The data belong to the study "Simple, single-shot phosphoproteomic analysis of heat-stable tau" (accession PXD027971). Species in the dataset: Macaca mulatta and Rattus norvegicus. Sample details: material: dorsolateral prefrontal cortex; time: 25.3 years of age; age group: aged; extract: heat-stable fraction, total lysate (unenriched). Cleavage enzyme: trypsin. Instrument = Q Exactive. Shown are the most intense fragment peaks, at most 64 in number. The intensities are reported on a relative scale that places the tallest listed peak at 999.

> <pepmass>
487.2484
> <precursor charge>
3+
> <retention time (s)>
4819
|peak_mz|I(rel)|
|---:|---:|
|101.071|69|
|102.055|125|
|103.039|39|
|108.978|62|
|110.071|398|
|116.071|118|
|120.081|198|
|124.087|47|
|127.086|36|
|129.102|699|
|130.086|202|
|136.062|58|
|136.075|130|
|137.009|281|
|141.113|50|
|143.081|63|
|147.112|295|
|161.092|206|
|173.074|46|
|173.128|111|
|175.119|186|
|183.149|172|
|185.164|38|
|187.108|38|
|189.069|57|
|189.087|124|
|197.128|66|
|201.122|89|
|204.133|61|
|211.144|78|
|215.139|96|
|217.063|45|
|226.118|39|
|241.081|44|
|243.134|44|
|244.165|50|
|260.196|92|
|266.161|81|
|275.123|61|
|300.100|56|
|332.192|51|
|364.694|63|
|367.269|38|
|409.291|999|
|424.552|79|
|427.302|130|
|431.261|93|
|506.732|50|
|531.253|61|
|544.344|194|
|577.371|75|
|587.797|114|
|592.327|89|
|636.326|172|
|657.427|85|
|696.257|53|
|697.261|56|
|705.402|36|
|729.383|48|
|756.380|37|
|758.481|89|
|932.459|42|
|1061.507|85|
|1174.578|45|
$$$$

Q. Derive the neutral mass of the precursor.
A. 1458.723 Da [(m/z − 1.00728) × 3].

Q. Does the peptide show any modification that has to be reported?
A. None to report.

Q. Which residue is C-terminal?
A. Residue: lysine (K).

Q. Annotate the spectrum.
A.
147.112,y1+ +K
260.196,y2+ +I
932.459,y7+
1061.507,y8+ +E
531.253,y8++
587.797,y9++ +L
636.326,y10++ +P
424.552,y10+++
189.087,b2+ +TS
129.102,y1-H2O+
130.086,y1-NH3+
161.092,a2+
102.055,immonium E

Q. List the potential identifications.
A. TSPLEEEEREIK
Assignment confidence: 99%